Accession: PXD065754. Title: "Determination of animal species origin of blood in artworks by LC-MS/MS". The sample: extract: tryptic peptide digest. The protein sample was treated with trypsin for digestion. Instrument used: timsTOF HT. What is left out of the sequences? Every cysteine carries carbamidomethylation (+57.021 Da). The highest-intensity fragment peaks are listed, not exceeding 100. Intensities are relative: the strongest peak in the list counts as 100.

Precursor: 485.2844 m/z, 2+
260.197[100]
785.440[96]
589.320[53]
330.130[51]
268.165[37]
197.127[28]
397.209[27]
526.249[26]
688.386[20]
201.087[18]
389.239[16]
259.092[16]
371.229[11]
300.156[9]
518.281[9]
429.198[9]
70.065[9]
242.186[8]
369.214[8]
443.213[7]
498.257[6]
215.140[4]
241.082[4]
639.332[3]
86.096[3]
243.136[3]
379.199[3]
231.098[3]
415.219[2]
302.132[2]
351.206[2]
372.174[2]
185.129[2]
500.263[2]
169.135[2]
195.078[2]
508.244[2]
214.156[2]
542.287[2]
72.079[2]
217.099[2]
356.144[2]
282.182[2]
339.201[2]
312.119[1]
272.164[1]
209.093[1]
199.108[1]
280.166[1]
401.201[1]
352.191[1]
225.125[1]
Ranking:
- LAPVAQ(deam)ELK - 0.99
Chemical formula: C44H76N10O14 | Theoretical neutral mass: 968.5542 Da | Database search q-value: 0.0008
Interpreted peaks: 70.065 imm P | 72.079 imm V | 86.096 imm L/I | 169.135 internal PV-CO | 185.129 b2+ | 197.127 internal PV | 201.087 internal AQ(deam) | 215.140 internal EL-CO | 225.125 internal EL-H2O | 231.098 internal Q(deam)E-CO | 241.082 internal Q(deam)E-H2O | 242.186 y2-H2O+ | 243.136 internal EL | 259.092 internal Q(deam)E | 260.197 y2+ | 268.165 internal APV | 282.182 b3+ | 300.156 internal VAQ(deam) | 312.119 internal AQ(deam)E-H2O | 330.130 internal AQ(deam)E | 339.201 internal APVA | 371.229 y3-H2O+ | 372.174 internal Q(deam)EL | 389.239 y3+ | 397.209 internal PVAQ(deam) | 429.198 internal VAQ(deam)E | 443.213 internal AQ(deam)EL | 518.281 y4+ | 526.249 internal PVAQ(deam)E | 589.320 y5+ | 639.332 internal PVAQ(deam)EL | 688.386 y6+ | 785.440 y7+